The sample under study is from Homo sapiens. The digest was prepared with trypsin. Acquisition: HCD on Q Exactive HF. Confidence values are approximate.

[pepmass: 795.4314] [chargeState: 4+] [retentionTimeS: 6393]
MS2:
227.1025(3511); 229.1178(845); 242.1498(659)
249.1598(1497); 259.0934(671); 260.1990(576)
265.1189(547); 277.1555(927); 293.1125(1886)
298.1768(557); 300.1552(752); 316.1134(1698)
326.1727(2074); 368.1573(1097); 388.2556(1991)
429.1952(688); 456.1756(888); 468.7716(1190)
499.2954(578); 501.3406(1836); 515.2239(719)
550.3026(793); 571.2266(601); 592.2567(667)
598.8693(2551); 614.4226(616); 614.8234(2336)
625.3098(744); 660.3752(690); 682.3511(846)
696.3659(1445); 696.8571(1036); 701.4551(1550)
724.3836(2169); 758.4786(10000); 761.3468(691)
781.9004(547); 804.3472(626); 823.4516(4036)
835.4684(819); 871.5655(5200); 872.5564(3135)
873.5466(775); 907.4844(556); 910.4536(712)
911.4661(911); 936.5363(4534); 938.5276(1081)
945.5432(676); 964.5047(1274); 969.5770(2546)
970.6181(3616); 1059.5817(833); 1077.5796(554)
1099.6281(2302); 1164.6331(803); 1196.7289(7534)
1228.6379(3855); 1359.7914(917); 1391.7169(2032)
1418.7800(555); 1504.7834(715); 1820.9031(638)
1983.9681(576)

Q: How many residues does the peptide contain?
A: 29 residues long.

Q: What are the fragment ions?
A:
* 260.1990 = y2+
* 388.2556 = y4+
* 501.3406 = y5+
* 614.4226 = y6+
* 701.4551 = y7+
* 758.4786 = y8+
* 871.5655 = y9+
* 970.6181 = y10+
* 1196.7289 = y12+
* 598.8693 = y12++
* 1359.7914 = y13+
* 625.3098 = b6+
* 724.3836 = b7+
* 823.4516 = b8+
* 936.5363 = b9+
* 468.7716 = b9++
* 550.3026 = b10++
* 1228.6379 = b11+
* 614.8234 = b11++
* 1391.7169 = b12+
* 696.3659 = b12++
* 1504.7834 = b13+
* 910.4536 = b16++
* 227.1025 = int. PE
* 229.1178 = int. EV
* 242.1498 = int. LGA
* 249.1598 = int. LY-CO
* 259.0934 = int. EE
* 265.1189 = int. YE-CO
* 277.1555 = int. LY
* 293.1125 = int. YE
* 300.1552 = int. LGE
* 316.1134 = int. GEE
* 326.1727 = int. PEV
* 456.1756 = int. YEY

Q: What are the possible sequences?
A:
1) LM(+15.99)GHLGVVLYEYLGEEYPEVLGSILGALK [almost certain, 99%]

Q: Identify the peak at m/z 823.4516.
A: m/z 823.4516 is labelled b8+, which refers to the first 8 residues (LMGHLGVV), charge 1+.

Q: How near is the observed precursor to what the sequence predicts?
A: The error is +9.2 ppm, given a calculated m/z of 795.4241.

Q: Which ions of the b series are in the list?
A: b6, b7, b8, b9, b10, b11, b12, b13 and b16.